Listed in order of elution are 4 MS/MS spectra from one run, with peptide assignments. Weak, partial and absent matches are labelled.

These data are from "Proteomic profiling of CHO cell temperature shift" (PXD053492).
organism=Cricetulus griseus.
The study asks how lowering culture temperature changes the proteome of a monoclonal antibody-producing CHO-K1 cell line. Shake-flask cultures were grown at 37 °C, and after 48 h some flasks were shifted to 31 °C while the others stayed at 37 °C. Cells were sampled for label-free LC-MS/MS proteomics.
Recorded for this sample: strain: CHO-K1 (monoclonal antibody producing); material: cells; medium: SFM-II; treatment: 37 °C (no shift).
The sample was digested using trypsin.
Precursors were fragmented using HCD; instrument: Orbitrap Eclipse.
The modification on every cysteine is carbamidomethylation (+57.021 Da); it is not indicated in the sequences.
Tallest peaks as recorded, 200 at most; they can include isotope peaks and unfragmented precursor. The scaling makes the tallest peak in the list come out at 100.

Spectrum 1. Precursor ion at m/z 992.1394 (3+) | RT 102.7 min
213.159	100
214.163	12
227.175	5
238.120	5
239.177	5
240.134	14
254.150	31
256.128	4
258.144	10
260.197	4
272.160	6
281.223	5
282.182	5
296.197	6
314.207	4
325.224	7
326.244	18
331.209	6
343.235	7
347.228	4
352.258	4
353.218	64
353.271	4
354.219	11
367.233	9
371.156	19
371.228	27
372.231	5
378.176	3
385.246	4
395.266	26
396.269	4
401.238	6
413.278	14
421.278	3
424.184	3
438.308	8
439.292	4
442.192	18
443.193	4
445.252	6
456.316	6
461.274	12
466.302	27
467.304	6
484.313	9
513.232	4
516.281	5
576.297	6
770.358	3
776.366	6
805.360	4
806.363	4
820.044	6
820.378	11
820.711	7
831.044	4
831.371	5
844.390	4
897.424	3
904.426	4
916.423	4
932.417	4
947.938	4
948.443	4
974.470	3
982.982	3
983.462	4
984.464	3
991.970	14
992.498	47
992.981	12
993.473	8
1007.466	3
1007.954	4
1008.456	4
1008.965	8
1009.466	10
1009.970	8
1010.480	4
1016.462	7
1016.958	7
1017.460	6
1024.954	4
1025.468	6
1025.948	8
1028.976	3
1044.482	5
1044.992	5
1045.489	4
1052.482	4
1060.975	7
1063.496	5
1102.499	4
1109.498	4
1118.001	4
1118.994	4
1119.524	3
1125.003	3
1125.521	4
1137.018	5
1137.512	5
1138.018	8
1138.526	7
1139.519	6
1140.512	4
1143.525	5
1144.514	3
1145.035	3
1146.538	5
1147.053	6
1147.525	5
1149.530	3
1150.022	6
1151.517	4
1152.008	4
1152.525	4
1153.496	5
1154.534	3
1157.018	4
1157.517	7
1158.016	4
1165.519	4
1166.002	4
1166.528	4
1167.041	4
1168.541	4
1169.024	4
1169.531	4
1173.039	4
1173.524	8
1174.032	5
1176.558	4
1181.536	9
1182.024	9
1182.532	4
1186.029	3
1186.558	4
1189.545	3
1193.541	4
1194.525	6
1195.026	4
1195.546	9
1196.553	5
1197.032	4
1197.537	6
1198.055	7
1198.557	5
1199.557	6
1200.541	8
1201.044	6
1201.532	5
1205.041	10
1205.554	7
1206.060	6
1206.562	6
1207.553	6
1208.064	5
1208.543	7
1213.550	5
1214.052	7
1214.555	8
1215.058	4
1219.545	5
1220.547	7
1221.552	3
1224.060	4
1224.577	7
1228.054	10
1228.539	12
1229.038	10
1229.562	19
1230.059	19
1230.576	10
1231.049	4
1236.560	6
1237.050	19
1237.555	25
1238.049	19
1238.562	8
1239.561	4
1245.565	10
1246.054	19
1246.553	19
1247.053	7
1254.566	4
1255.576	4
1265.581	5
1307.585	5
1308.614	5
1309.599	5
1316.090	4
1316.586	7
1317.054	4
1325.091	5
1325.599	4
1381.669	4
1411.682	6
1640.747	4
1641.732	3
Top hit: VIISAPSADAPMFVM(+15.99)GM(+15.99)NQDKYDNSLK
Estimated confidence: less likely, 35%
Next best: VIISAPSADAPM(+15.99)FVM(+15.99)GMNQDKYDNSLK (less likely, 35%); VIISAPSADAPM(+15.99)FVMGM(+15.99)NQDKYDNSLK (less likely, 20%)
Assignments, taking the likeliest candidate: y2 +LK at 260.197, y3 +S at 347.228, y4 +N at 461.274, y5 +D at 576.297, y10 at 1224.577, y17^2+ at 1025.468, y18^2+ +A at 1060.975, y22^2+ at 1246.054, y24^2+ +SA at 1325.091, b2 +VI at 213.159, b3 +I at 326.244, b4 +S at 413.278, b5 +A at 484.313, y10-NH3 at 1207.553, y17-H2O^2+ at 1016.462, y18-CH4SO^2+ at 1028.976, y18-NH3^2+ at 1052.482, y19-H2O^2+ at 1109.498, y22-CH4SO^2+ at 1214.052, y22-H2O^2+ at 1237.050, y24-H2O^2+ at 1316.090, y24-NH3^2+ at 1316.586, b4-H2O at 395.266, b5-H2O at 466.302, a5 at 456.316, int(SAP-H2O) at 238.120, int(ISA-H2O) at 254.150, int(SAP) at 256.128, int(ISA) at 272.160, int(IIS-H2O) at 296.197, int(IIS) at 314.207, int(PSAD) at 371.156, int(IISA) at 385.246, int(PSADA) at 442.192, b2 iso1 at 214.163, b4-H2O iso1 at 396.269, int(PSADA) iso1 at 443.193, b5-H2O iso1 at 467.304, y17-H2O^2+ iso1 at 1016.958, y17-H2O^2+ iso2 at 1017.460, y22-CH4SO^2+ iso1 at 1214.555, y22-CH4SO^2+ iso2 at 1215.058, y22-H2O^2+ iso1 at 1237.555, y22-H2O^2+ iso2 at 1238.049, y22^2+ iso1 at 1246.553, y22^2+ iso2 at 1247.053, y24^2+ iso1 at 1325.599

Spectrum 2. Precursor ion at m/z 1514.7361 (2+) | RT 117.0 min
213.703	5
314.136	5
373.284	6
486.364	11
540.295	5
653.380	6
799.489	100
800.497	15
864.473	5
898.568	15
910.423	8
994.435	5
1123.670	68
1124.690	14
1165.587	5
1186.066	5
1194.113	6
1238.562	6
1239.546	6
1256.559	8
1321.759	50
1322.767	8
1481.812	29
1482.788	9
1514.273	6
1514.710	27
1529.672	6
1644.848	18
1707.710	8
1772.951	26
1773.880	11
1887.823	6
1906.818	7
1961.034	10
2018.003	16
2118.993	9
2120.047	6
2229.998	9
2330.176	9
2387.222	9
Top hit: LLDGDQGPNTGGMGAYCPTPQVPTDLLLK
Estimated confidence: highly likely, 90%
Next best: none
PTMs: only the fixed ones | Formula: C131H210N34O44S2 | Theoretical neutral mass: 3027.4682 Da
Assignments: y3 +LLK at 373.284, y4 +L at 486.364, y7 +PTD at 799.489, y8 +V at 898.568, y10 +PQ at 1123.670, y12 +PT at 1321.759, y13 +C at 1481.812, y14 +Y at 1644.848, y16 +GA at 1772.951, y19 +GGM at 2018.003, y22 +PNT at 2330.176, y22^2+ at 1165.587, y23 +G at 2387.222, y23^2+ at 1194.113, b9 at 910.423, b13 at 1256.559, b17 at 1707.710, b22 at 2229.998, b10-NH3 at 994.435, b13-H2O at 1238.562, b13-NH3 at 1239.546, b16-H2O at 1529.672, b19-H2O at 1887.823, int(PTD) at 314.136, y7 iso1 at 800.497, y12 iso1 at 1322.767

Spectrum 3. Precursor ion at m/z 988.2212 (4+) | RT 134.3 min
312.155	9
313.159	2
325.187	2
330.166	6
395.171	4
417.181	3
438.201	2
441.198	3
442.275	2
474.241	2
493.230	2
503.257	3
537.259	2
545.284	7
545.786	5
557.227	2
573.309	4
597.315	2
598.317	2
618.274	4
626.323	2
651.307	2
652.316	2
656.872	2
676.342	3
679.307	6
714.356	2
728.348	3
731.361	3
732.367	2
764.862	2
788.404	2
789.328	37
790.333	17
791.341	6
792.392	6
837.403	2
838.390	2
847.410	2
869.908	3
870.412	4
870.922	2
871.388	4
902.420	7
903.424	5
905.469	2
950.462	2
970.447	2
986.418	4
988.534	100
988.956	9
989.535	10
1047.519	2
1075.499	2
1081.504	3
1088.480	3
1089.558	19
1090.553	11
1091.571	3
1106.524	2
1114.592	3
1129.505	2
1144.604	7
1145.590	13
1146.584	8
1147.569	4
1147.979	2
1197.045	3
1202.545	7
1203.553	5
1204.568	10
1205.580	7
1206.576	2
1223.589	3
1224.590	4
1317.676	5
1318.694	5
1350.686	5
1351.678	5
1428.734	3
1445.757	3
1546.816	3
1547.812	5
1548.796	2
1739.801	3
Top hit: LMGDEPDLDPDINKDFFESNVLQLDPSLLTENGMK
Estimated confidence: highly likely, 90%
Next best: none
PTMs: none | Formula: C172H269N41O61S2 | Theoretical neutral mass: 3948.8649 Da
Assignments: y6 at 679.307, y7 +L at 792.392, y8 +L at 905.469, y10 +PS at 1089.558, y10^2+ at 545.284, y11 +D at 1204.568, y12 +L at 1317.676, y13 +Q at 1445.757, b4 at 417.181, b8 at 871.388, b9 +D at 986.418, y13-H2O^2+ at 714.356, int(PDLD) at 441.198, y10^2+ iso1 at 545.786, y10 iso1 at 1090.553, y11 iso1 at 1205.580, y11 iso2 at 1206.576

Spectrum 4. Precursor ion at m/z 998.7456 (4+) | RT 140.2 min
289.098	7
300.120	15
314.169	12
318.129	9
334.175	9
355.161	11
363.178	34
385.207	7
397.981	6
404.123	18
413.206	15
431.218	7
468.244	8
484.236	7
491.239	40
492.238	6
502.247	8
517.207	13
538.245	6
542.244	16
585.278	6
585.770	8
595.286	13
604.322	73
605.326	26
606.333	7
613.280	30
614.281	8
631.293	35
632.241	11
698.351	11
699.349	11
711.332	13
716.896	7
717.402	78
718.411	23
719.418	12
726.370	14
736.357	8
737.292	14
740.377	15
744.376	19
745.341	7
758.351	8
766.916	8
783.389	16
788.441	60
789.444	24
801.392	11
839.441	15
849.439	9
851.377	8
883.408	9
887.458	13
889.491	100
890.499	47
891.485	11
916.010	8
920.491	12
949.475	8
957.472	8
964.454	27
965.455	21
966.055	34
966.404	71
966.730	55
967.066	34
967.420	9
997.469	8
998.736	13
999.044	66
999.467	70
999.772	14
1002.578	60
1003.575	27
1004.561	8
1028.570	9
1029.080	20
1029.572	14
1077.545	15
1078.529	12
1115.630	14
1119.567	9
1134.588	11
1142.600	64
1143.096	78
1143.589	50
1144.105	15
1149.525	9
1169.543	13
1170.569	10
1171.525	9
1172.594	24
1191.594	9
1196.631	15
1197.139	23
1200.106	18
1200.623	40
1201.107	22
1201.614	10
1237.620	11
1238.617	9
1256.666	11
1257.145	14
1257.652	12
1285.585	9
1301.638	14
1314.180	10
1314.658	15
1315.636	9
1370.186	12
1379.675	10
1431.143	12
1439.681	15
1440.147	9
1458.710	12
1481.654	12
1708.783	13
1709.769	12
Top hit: ESTLEAIGYICQDIDPEQLQDKSNEILTAIIQGMR
Estimated confidence: almost certain, 99%
Next best: none
PTMs: only the fixed ones | Formula: C170H279N45O61S2 | Theoretical neutral mass: 3990.9554 Da
Assignments: y3 +GMR at 363.178, y4 +Q at 491.239, y5 +I at 604.322, y6 +I at 717.402, y7 +A at 788.441, y8 +T at 889.491, y9 +L at 1002.578, y20^2+ at 1142.600, y21^2+ +D at 1200.106, y22^2+ +I at 1256.666, y23^2+ +D at 1314.180, b3 +EST at 318.129, b4 +L at 431.218, b6 +EA at 631.293, b7 +I at 744.376, b8 +G at 801.392, b9 +Y at 964.454, b10 +I at 1077.545, b15 at 1708.783, y21-NH3^2+ at 1191.594, b3-H2O at 300.120, b4-H2O at 413.206, b5-H2O at 542.244, b6-H2O at 613.280, b7-H2O at 726.370, b8-H2O at 783.389, int(CQ) at 289.098, int(LEA) at 314.169, int(IGY) at 334.175, int(PEQ) at 355.161, int(CQD) at 404.123, int(PEQL) at 468.244, int(ICQD) at 517.207, int(PEQLQD) at 711.332, y4 iso1 at 492.238, y5 iso1 at 605.326, y5 iso2 at 606.333, b6-H2O iso1 at 614.281, y6 iso1 at 718.411, y6 iso2 at 719.418, y7 iso1 at 789.444, y8 iso1 at 890.499, b9 iso1 at 965.455, y9 iso1 at 1003.575, y20^2+ iso1 at 1143.096, y20^2+ iso2 at 1143.589